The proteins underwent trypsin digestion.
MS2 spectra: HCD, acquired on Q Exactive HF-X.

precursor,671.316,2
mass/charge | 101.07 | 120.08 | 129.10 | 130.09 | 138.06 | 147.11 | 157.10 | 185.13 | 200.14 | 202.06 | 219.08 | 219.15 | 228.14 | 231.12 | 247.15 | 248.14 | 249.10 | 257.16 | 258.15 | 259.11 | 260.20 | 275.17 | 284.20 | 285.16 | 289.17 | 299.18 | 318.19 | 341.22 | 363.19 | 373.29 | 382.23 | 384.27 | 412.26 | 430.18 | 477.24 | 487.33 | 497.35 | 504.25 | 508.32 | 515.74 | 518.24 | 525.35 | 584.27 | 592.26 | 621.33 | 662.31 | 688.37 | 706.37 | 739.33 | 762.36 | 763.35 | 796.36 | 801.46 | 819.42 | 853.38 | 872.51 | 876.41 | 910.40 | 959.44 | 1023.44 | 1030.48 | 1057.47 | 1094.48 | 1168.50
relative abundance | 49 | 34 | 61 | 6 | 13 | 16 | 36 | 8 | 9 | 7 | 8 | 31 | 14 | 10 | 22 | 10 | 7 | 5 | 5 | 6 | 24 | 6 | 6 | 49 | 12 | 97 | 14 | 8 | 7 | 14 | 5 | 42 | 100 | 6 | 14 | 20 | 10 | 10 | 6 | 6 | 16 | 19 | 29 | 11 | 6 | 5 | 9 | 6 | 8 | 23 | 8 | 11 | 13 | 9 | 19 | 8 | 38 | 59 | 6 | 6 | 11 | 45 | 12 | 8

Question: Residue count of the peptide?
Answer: It contains 13 residues.

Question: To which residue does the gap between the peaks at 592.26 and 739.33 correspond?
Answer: The match is phenylalanine (F): gap 147.07, residue mass 147.07.

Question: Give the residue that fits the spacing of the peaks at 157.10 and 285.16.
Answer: The separation is 128.06, consistent with glutamine (Q) at residue mass 128.06.

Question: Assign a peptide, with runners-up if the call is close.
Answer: {"GVQFGGGFDNSEK": "99%"}

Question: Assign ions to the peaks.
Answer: 101.07 -> Q immonium; 120.08 -> F immonium; 129.10 -> a2; 130.09 -> y1-NH3; 147.11 -> y1; 157.10 -> b2; 257.16 -> a3; 258.15 -> y2-H2O; 285.16 -> b3; 363.19 -> y3; 477.24 -> y4; 584.27 -> y11-H2O^2; 592.26 -> y5; 662.31 -> p-H2O^2; 739.33 -> y6; 796.36 -> y7; 853.38 -> y8; 910.40 -> y9; 1057.47 -> y10; 1168.50 -> y11-NH3

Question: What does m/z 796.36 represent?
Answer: The ion at m/z 796.36 is y7, corresponding to the last 7 residues (GFDNSEK), charge 1+.

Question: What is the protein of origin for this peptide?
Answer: Chorismate synthase (aroC, A0AB35G0Z4, Leuconostoc gelidum), residues 259 to 271 (not unique: other genes encoding it, 1).

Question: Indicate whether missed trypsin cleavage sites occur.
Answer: It has none.

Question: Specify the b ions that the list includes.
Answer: b2 and b3.